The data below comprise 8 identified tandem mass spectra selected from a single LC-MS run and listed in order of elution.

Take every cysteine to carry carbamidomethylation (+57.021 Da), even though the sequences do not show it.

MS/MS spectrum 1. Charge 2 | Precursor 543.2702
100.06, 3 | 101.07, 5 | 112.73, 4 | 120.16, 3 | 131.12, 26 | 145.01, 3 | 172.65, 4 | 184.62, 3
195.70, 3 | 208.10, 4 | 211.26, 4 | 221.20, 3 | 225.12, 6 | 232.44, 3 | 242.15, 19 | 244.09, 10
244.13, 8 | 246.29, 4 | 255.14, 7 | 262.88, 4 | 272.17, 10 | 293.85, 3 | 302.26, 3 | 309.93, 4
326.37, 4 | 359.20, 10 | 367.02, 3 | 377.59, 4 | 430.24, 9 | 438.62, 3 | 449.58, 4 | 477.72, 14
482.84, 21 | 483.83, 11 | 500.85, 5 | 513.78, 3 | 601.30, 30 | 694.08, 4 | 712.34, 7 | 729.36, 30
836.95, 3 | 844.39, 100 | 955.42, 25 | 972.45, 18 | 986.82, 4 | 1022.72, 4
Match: IQDQGNASPR
Conf.: almost certain
Protein's organism: Homo sapiens
Ion assignments: {"immonium Q": 101.07, "b(2)-NH3": 225.12, "b(2)": 242.15, "int(QD)": 244.09, "y(2)-NH3": 255.14, "y(2)": 272.17, "y(3)": 359.20, "y(4)": 430.24, "y(9)-H2O^2": 477.72, "y(6)": 601.30, "y(7)-NH3": 712.34, "y(7)": 729.36, "y(8)": 844.39, "y(9)-NH3": 955.42, "y(9)": 972.45}

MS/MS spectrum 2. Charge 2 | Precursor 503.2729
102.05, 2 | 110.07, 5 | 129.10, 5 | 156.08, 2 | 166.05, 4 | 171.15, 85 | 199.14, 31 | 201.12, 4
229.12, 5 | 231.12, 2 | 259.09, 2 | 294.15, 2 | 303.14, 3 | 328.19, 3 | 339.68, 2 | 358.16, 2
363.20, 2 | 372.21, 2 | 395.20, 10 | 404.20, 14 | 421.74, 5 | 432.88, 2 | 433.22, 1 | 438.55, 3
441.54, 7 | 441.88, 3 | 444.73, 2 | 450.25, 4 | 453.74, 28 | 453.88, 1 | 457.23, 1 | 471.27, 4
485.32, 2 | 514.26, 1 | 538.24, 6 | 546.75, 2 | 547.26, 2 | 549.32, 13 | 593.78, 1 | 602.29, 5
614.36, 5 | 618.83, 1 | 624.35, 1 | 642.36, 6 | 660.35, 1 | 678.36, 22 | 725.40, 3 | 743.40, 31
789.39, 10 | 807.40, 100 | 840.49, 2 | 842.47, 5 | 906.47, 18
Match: VVEEVRKM[Oxidation]
Conf.: almost certain
Protein's organism: Homo sapiens
Ion assignments: {"immonium E": 102.05, "y(1)": 166.05, "a(2)": 171.15, "b(2)": 199.14, "int(VE-CO)": 201.12, "int(VE)": 229.12, "int(EE)": 259.09, "y(2)": 294.15, "b(3)": 328.19, "y(5)^2": 339.68, "int(VEE)": 358.16, "y(6)-CH4SO^2": 372.21, "y(6)-H2O^2": 395.20, "y(6)^2": 404.20, "y(7)-CH4SO^2": 421.74, "y(3)-NH3": 433.22, "y(7)-H2O^2": 444.73, "y(3)": 450.25, "y(7)^2": 453.74, "b(4)": 457.23, "parent-CH4SO^2": 471.27, "y(4)-CH4SO": 485.32, "int(EEVR)": 514.26, "y(4)": 549.32, "y(5)-CH4SO": 614.36, "y(5)-H2O": 660.35, "y(5)": 678.36, "y(6)-CH4SO": 743.40, "y(6)-H2O": 789.39, "y(6)": 807.40, "b(7)": 840.49, "y(7)-CH4SO": 842.47, "y(7)": 906.47}

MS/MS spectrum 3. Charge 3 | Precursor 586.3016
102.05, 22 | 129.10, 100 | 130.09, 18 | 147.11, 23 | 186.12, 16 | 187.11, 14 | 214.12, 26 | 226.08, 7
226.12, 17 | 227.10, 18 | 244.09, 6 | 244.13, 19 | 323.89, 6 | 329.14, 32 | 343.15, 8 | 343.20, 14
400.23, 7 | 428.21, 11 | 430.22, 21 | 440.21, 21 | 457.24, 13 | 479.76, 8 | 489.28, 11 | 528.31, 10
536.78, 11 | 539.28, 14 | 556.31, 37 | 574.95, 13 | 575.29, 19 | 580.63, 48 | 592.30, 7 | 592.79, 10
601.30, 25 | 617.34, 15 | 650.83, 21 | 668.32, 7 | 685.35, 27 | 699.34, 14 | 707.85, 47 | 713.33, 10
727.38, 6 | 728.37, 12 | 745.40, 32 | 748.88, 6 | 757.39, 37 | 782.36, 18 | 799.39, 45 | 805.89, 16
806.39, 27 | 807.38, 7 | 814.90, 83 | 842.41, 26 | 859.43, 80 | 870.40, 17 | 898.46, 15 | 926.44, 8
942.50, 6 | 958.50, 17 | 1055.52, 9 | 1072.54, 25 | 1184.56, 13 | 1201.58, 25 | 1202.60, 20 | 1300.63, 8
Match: KDVNVENVNQQRGEK
Conf.: almost certain
Protein's organism: Homo sapiens
Ion assignments: {"immonium E": 102.05, "y(1)-H2O": 129.10, "y(1)-NH3": 130.09, "y(1)": 147.11, "int(VN-CO)": 186.12, "int(VN)": 214.12, "int(EN-H2O)": 226.08, "b(2)-H2O": 226.12, "b(2)-NH3": 227.10, "int(EN)": 244.09, "b(2)": 244.13, "int(DVN)": 329.14, "b(3)": 343.20, "int(DVNV)": 428.21, "y(7)^2": 430.22, "b(4)-NH3": 440.21, "b(4)": 457.24, "y(8)^2": 479.76, "y(4)": 489.28, "a(5)": 528.31, "y(9)^2": 536.78, "b(5)-NH3": 539.28, "b(5)": 556.31, "parent-NH3^3": 580.63, "y(10)-H2O^2": 592.30, "y(10)-NH3^2": 592.79, "y(10)^2": 601.30, "y(5)": 617.34, "y(11)^2": 650.83, "b(6)-NH3": 668.32, "b(6)": 685.35, "y(12)-NH3^2": 699.34, "y(12)^2": 707.85, "y(6)-H2O": 727.38, "y(6)-NH3": 728.37, "y(6)": 745.40, "y(13)-NH3^2": 748.88, "y(13)^2": 757.39, "b(7)-NH3": 782.36, "b(7)": 799.39, "b(14)^2": 805.89, "y(14)-NH3^2": 806.39, "y(14)^2": 814.90, "y(7)-NH3": 842.41, "y(7)": 859.43, "b(8)": 898.46, "y(8)": 958.50, "y(9)-NH3": 1055.52, "y(9)": 1072.54, "y(10)-NH3": 1184.56, "y(10)": 1201.58}

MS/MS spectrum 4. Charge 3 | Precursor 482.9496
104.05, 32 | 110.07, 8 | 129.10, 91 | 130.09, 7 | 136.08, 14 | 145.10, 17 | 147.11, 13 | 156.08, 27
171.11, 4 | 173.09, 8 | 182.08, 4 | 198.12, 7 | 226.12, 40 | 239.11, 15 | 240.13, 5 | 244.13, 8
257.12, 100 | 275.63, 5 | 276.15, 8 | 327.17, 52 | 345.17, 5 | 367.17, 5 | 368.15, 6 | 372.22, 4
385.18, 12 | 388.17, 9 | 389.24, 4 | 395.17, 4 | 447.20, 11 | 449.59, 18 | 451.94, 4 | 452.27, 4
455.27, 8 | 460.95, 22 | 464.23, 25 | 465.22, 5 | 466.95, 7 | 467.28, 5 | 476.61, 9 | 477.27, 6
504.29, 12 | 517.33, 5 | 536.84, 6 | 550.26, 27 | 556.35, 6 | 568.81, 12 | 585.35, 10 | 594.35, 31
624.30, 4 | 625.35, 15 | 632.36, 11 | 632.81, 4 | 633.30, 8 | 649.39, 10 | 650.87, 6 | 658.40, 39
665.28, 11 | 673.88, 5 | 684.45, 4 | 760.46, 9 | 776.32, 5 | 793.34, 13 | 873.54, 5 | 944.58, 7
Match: MKDKALKDKIEK
Conf.: almost certain
Protein's organism: Homo sapiens
Ion assignments: {"immonium M": 104.05, "y(1)-H2O": 129.10, "y(1)-NH3": 130.09, "y(1)": 147.11, "y(2)": 276.15, "y(3)": 389.24, "parent-NH3^3": 477.27, "y(4)": 517.33, "y(9)^2": 536.84, "y(10)-H2O^2": 585.35, "y(10)^2": 594.35, "y(5)": 632.36, "y(11)-H2O^2": 649.39, "b(11)^2": 650.87, "y(11)^2": 658.40, "y(6)": 760.46, "y(7)": 873.54, "y(8)": 944.58}

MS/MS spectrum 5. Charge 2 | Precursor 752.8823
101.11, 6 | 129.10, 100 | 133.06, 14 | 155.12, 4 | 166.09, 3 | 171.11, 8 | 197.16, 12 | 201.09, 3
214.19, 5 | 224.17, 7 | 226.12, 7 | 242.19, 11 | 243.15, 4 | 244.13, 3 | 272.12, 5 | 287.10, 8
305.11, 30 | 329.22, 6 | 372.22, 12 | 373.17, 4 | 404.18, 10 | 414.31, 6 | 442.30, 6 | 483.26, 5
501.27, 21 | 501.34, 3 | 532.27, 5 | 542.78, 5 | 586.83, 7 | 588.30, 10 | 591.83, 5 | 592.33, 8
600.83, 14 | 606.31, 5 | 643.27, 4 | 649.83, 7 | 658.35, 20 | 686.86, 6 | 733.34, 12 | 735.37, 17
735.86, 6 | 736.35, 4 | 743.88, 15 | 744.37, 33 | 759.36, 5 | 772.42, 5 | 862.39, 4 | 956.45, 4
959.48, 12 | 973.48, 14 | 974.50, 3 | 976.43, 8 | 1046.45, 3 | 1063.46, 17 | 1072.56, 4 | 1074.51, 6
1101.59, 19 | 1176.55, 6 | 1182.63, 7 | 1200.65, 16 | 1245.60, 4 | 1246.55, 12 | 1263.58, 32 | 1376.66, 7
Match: KISLSNESNKVN[Deamidated]GN
Conf.: highly likely
Protein's organism: Homo sapiens
Ion assignments: {"a(1)": 101.11, "y(1)": 133.06, "a(2)": 214.19, "b(2)-H2O": 224.17, "b(2)": 242.19, "int(NK)": 243.15, "int(VN[Deamidated]G)": 272.12, "y(3)-H2O": 287.10, "y(3)": 305.11, "b(3)": 329.22, "y(4)": 404.18, "a(4)": 414.31, "b(4)": 442.30, "y(5)": 532.27, "b(10)-NH3^2": 542.78, "b(11)-H2O^2": 591.83, "b(11)^2": 600.83, "b(12)-NH3^2": 649.83, "b(12)^2": 658.35, "b(13)^2": 686.86, "y(7)": 733.34, "parent-H2O^2": 743.88, "parent-NH3^2": 744.37, "b(7)": 772.42, "y(8)": 862.39, "b(9)": 973.48, "y(9)": 976.43, "y(10)": 1063.46, "b(10)": 1101.59, "y(11)": 1176.55, "b(11)-H2O": 1182.63, "b(11)": 1200.65, "y(12)-NH3": 1246.55, "y(12)": 1263.58, "y(13)": 1376.66}

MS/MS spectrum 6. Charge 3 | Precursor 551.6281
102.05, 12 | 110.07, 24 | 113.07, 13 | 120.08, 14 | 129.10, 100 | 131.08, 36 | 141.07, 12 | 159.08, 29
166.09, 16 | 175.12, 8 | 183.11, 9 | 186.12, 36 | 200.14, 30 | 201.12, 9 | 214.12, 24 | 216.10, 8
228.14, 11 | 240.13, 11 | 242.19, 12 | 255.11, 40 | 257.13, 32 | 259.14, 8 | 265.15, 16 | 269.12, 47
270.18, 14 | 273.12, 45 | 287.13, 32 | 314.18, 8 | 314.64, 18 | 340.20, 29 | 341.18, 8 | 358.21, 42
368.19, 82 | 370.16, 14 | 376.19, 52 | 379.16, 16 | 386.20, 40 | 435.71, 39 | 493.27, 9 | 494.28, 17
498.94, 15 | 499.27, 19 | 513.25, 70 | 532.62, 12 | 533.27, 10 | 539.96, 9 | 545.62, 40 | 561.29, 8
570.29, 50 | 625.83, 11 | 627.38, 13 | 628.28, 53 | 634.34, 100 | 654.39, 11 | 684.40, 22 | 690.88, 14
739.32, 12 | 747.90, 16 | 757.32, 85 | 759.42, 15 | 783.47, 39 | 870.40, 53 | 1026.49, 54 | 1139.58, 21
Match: GTNIKLGVIEDHSNR
Conf.: almost certain
Ion assignments: {"immonium E": 102.05, "immonium H": 110.07, "a(2)": 131.08, "b(2)-H2O": 141.07, "b(2)": 159.08, "y(1)": 175.12, "int(NI-CO)": 200.14, "int(TN)": 216.10, "int(NI)": 228.14, "int(IK)": 242.19, "b(3)-H2O": 255.11, "y(4)^2": 257.13, "int(LGV)": 270.18, "b(3)": 273.12, "y(5)^2": 314.64, "a(4)": 358.21, "b(4)-H2O": 368.19, "y(6)-H2O^2": 370.16, "y(3)": 376.19, "y(6)^2": 379.16, "b(4)": 386.20, "y(7)^2": 435.71, "y(13)^3": 498.94, "y(13)^3 13C": 499.27, "y(4)": 513.25, "y(14)^3": 532.62, "parent-H2O^3": 545.62, "y(10)-H2O^2": 561.29, "y(10)^2": 570.29, "y(11)-NH3^2": 625.83, "b(6)": 627.38, "y(5)": 628.28, "y(11)^2": 634.34, "b(7)": 684.40, "y(12)^2": 690.88, "y(13)^2": 747.90, "y(6)": 757.32, "b(8)": 783.47, "y(7)": 870.40, "y(9)": 1026.49, "y(10)": 1139.58}

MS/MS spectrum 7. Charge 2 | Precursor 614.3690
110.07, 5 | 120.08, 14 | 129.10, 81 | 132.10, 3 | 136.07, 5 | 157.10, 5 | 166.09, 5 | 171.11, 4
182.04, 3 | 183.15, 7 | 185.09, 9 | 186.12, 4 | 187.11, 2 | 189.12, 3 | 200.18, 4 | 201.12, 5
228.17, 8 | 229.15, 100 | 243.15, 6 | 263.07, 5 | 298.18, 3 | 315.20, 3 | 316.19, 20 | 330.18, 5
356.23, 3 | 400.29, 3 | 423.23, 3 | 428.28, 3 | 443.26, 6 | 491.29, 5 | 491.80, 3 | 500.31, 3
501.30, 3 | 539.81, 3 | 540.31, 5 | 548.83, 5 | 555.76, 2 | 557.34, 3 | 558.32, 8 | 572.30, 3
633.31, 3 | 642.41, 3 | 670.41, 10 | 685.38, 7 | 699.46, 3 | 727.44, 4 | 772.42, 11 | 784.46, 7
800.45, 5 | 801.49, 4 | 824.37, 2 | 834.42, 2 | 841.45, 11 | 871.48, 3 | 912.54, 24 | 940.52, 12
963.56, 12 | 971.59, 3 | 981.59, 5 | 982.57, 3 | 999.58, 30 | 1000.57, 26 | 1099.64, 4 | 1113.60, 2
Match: KVSLELGGKSPL
Conf.: almost certain
Ion assignments: {"y(1)": 132.10, "int(SP-CO)": 157.10, "int(LG)": 171.11, "int(SP)": 185.09, "int(GK)": 186.12, "int(VS)": 187.11, "a(2)": 200.18, "int(SL)": 201.12, "b(2)": 228.17, "y(2)": 229.15, "int(GGK)": 243.15, "b(3)-NH3": 298.18, "b(3)": 315.20, "y(3)": 316.19, "int(GGKS)": 330.18, "b(10)-H2O^2": 491.29, "y(5)": 501.30, "b(11)-H2O^2": 539.81, "b(5)-NH3": 540.31, "b(11)^2": 548.83, "y(6)": 558.32, "a(6)": 642.41, "b(6)": 670.41, "b(7)": 727.44, "b(8)": 784.46, "y(8)": 800.45, "b(9)": 912.54, "a(10)": 971.59, "b(10)-NH3": 982.57, "b(10)": 999.58, "y(10)": 1000.57, "y(11)": 1099.64}

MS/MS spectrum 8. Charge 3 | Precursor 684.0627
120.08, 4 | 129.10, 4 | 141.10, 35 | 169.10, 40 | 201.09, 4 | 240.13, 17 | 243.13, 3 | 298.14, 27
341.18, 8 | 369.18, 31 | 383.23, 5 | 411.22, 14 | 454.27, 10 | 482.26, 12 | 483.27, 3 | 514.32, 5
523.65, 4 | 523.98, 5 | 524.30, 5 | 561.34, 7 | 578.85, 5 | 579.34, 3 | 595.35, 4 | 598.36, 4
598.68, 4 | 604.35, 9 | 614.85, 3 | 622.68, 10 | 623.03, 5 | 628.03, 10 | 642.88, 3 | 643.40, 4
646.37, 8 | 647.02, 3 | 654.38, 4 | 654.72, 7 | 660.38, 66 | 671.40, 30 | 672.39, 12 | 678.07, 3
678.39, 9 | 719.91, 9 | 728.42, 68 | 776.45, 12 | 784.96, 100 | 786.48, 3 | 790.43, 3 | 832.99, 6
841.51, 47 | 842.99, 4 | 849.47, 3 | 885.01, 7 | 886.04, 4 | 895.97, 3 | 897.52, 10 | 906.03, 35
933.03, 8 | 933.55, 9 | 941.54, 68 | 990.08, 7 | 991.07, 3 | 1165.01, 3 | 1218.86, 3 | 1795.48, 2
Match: APAEILNGKEISAQIRARL
Conf.: almost certain
Protein's organism: Homo sapiens
Ion assignments: {"a(2)": 141.10, "b(2)": 169.10, "int(AE)": 201.09, "b(3)": 240.13, "int(EI)": 243.13, "int(PAE)": 298.14, "a(4)": 341.18, "b(4)": 369.18, "int(PAEI)": 411.22, "a(5)": 454.27, "b(5)": 482.26, "y(9)^2": 514.32, "y(10)^2": 578.85, "b(6)": 595.35, "y(16)^3": 604.35, "y(17)^3": 628.03, "y(18)^3": 660.38, "y(12)^2": 671.40, "parent-NH3^3": 678.39, "y(13)-NH3^2": 719.91, "y(13)^2": 728.42, "y(14)-NH3^2": 776.45, "y(14)^2": 784.96, "y(15)-NH3^2": 832.99, "y(15)^2": 841.51, "y(16)^2": 906.03, "y(17)-NH3^2": 933.03, "y(17)^2": 941.54, "y(18)^2": 990.08}

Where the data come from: Taxonomy: Homo sapiens. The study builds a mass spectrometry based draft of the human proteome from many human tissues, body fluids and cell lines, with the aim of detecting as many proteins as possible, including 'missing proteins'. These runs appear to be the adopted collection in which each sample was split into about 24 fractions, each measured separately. The peptide ions were fragmented by HCD.